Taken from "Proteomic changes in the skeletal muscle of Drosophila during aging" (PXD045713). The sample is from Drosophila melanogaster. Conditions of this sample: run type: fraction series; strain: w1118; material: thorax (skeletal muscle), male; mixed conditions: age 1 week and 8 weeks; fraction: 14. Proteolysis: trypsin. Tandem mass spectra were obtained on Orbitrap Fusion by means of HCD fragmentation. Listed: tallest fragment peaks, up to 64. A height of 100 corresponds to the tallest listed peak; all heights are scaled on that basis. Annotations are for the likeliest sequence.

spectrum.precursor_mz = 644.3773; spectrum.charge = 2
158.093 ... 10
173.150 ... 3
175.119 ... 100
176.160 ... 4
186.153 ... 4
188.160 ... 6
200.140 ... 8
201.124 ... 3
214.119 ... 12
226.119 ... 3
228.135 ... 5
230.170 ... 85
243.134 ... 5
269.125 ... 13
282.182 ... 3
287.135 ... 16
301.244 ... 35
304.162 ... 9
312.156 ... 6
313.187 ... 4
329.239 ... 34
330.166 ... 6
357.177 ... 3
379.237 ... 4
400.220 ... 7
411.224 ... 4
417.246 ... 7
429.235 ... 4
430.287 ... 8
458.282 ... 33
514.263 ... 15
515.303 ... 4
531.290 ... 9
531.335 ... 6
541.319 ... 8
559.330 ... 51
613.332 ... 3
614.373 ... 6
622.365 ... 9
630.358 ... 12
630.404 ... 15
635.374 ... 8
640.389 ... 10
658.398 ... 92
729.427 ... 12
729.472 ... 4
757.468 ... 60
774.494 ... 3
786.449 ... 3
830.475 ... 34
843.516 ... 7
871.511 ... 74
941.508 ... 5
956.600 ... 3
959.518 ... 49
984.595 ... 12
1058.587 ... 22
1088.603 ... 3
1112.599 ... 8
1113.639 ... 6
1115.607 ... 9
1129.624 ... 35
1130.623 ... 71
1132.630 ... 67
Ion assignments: 158.093 y1-NH3, 175.119 y1, 200.140 NI-CO internal, 201.124 TV internal, 214.119 VN internal, 228.135 NI internal, 230.170 tag ion, 243.134 IE internal, 287.135 y2-NH3, 301.244 a1, 304.162 y2, 312.156 ETV-H2O internal, 313.187 VVN internal, 329.239 b1, 330.166 ETV internal, 357.177 NIE internal, 400.220 y3-NH3, 417.246 y3, 429.235 ETVV internal, 430.287 a2, 458.282 b2, 514.263 y4-NH3, 531.290 y4, 531.335 a3, 541.319 b3-H2O, 559.330 b3, 613.332 y5-NH3, 630.358 y5, 630.404 a4, 635.374 prec-H2O(2+), 640.389 b4-H2O, 658.398 b4, 729.427 y6, 729.472 a5, 757.468 b5, 830.475 y7, 843.516 a6, 871.511 b6, 941.508 y8-H2O, 956.600 a7, 959.518 y8, 984.595 b7, 1113.639 b8
Best match: (tmt)-VETVVNIER - confident
Modifications: a TMT 6/10/11-plex tag on the N-terminus
Calculated mass: 1286.7397 Da
Mass error: +0.3 ppm
Protein match: RE01453p (Dmel\CG15211, Q9VZ71)
Protein's organism: Drosophila melanogaster
Order not shown by the fragments: none